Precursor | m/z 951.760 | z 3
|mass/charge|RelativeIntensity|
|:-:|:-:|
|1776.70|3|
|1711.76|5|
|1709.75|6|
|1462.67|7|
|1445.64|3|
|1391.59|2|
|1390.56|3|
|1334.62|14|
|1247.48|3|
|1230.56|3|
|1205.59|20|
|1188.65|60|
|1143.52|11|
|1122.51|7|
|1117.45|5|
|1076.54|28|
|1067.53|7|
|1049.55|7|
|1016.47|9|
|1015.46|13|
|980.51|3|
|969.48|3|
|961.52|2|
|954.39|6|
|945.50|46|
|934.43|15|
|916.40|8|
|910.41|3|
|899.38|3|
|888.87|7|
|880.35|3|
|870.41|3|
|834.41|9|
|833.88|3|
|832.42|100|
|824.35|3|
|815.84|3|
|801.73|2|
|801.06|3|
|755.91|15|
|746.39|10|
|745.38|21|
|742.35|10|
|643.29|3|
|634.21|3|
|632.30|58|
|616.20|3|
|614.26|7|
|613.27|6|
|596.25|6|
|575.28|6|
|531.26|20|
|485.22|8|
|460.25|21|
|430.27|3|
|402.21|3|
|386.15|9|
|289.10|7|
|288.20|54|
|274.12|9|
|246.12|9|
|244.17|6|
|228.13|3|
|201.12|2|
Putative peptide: SWKEPC(+57.02)QVQSC(+57.02)QEEMISLGDGDIR isolated at M+1, fairly confident
Modified residues: carbamidomethylation on C6 and carbamidomethylation on C11
Elemental formula: C117H186N34O43S3
Theoretical neutral mass: 2851.2575 Da
Cleavages seen: 18 of 23
Organism: Homo sapiens
Neutral mass: 2852.258 Da (M+1 peak)
Peak identities: {"internal IS": 201.12, "internal QV": 228.13, "a2": 246.12, "b2": 274.12, "y2": 288.20, "internal C(+57.02)Q": 289.10, "internal PC(+57.02)Q": 386.15, "b3": 402.21, "y4": 460.25, "internal PC(+57.02)QV": 485.22, "b4": 531.26, "y5": 575.28, "internal PC(+57.02)QVQ": 613.27, "y6": 632.30, "y7": 745.38, "b13-NH3²⁺": 815.84, "b13²⁺": 824.35, "y8": 832.42, "b14-NH3²⁺": 880.35, "b14²⁺": 888.87, "b7-NH3": 899.38, "y16-H2O²⁺": 910.41, "b7": 916.40, "y9": 945.50, "b15²⁺": 954.39, "b8": 1015.46, "y10": 1076.54, "b9": 1143.52, "y11": 1205.59, "b10": 1230.56, "y12": 1334.62, "y13-NH3": 1445.64, "y13": 1462.67, "y15": 1709.75}

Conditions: The sample was obtained from Homo sapiens. Experimental condition: run type: fraction series; strain: Hep3B; material: cells; health: hepatocellular carcinoma; method: Q Exactive, data-dependent LC-MS/MS; fraction: fraction 24. Spectra were acquired by HCD fragmentation.